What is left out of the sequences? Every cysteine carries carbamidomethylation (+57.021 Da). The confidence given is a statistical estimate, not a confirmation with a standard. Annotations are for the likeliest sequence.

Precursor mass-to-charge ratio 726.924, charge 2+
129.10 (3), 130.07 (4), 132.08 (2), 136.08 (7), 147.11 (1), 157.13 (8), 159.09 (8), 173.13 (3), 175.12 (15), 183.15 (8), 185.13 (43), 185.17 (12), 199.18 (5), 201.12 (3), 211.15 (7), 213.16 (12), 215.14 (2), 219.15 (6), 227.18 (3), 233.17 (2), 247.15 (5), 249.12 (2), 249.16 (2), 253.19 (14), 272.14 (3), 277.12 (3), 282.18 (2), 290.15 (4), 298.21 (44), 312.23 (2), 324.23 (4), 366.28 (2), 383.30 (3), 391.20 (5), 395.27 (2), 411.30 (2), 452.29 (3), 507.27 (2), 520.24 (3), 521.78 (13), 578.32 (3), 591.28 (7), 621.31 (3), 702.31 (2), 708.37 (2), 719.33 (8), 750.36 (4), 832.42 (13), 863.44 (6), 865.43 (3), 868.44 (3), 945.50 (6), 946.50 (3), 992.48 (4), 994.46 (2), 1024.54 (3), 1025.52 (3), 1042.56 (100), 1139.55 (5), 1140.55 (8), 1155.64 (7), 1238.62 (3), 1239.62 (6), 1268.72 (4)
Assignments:
y1 +R	175.12
y2 +D	290.15
y3 +T	391.20
y4 +E	520.24
y5 +A	591.28
y6 +Q	719.33
y7 +L	832.42
y8 +L	945.50
y9 +P	1042.56
y9++	521.78
y10 +L	1155.64
y10++	578.32
y11 +L	1268.72
b2 +IA	185.13
b3 +L	298.21
b4 +L	411.30
y2-H2O	272.14
y6-NH3	702.31
y9-H2O	1024.54
y9-NH3	1025.52
a2	157.13
a4	383.30
int LP-CO	183.15
int LL-CO	199.18
int LP	211.15
int LL	227.18
int LLP	324.23
int ALLP	395.27
int PLLQ	452.29
Best match: IALLPLLQAETDR (99%)
Modified residues: none
Molecular formula: C65H113N17O20
Calculated monoisotopic mass: 1451.8348 Da
Intensity explained: 69%
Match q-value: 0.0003
Source protein: NADH dehydrogenase [ubiquinone] 1 alpha subcomplex subunit 13 (NDUFA13, Q9P0J0)
Protein positions: 69-81
Organism: Homo sapiens
Order not fixed by the main ion series: I1-A2

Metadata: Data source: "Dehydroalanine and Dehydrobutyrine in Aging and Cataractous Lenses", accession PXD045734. Sample species: Homo sapiens. Sample details: material: lens fiber cells; extract: urea-insoluble fraction. The proteins underwent trypsin digestion. The instrument was Q Exactive, and the fragmentation method was HCD.